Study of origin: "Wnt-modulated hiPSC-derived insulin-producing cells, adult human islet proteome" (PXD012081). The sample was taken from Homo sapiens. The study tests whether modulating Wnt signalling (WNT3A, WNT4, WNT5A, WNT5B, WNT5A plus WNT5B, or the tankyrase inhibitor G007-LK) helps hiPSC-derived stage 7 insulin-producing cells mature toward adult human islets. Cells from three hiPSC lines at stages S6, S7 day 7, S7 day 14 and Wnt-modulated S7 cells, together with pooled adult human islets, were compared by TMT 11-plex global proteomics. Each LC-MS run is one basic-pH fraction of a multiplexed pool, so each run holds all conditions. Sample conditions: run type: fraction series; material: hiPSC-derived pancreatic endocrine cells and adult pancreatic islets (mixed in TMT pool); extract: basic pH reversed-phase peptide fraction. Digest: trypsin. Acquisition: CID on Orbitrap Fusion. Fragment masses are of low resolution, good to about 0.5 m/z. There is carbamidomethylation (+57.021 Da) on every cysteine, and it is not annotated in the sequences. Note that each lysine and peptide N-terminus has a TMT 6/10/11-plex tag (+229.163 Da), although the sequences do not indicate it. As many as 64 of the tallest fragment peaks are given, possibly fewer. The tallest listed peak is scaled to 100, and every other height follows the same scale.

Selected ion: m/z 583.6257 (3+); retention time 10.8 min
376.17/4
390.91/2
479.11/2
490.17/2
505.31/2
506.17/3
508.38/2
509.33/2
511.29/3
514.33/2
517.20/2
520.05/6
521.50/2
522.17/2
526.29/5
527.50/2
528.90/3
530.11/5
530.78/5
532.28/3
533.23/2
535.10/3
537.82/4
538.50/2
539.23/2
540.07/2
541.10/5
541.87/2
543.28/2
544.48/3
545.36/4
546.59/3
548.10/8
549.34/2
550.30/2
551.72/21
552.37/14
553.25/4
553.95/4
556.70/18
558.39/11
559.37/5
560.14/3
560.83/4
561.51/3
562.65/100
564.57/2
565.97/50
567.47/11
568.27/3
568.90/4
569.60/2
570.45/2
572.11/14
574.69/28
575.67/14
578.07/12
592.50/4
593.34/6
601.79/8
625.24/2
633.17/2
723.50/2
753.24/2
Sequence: M(+15.99)QQM(+15.99)SEQVHTLR 0.90
Theoretical neutral mass: 1747.8548 Da | Error: +0.3 ppm | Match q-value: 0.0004 | From protein: Golgin subfamily A member 2 (GOLGA2, Q08379) | Species: Homo sapiens | Neutral mass: 1747.855 Da | Order not shown by the fragments: M1-Q2, Q3-Q7, H9-R12
Fragment ions:
376.17/4 "?"
390.91/2 "?"
479.11/2 "?"
490.17/2 "?"
505.31/2 "b2"
506.17/3 "?"
508.38/2 "?"
509.33/2 "?"
511.29/3 "?"
514.33/2 "?"
517.20/2 "?"
520.05/6 "?"
521.50/2 "?"
522.17/2 "?"
526.29/5 "y4"
527.50/2 "?"
528.90/3 "?"
530.11/5 "?"
530.78/5 "?"
532.28/3 "?"
533.23/2 "?"
535.10/3 "?"
537.82/4 "?"
538.50/2 "?"
539.23/2 "?"
540.07/2 "?"
541.10/5 "?"
541.87/2 "?"
543.28/2 "?"
544.48/3 "?"
545.36/4 "?"
546.59/3 "?"
548.10/8 "?"
549.34/2 "?"
550.30/2 "?"
551.72/21 "?"
552.37/14 "?"
553.25/4 "?"
553.95/4 "?"
556.70/18 "?"
558.39/11 "?"
559.37/5 "?"
560.14/3 "?"
560.83/4 "?"
561.51/3 "?"
562.65/100 "b7++"
564.57/2 "?"
565.97/50 "?"
567.47/11 "?"
568.27/3 "?"
568.90/4 "?"
569.60/2 "?"
570.45/2 "?"
572.11/14 "?"
574.69/28 "?"
575.67/14 "?"
578.07/12 "precursor-H2O+++"
592.50/4 "?"
593.34/6 "?"
601.79/8 "?"
625.24/2 "?"
633.17/2 "?"
723.50/2 "?"
753.24/2 "?"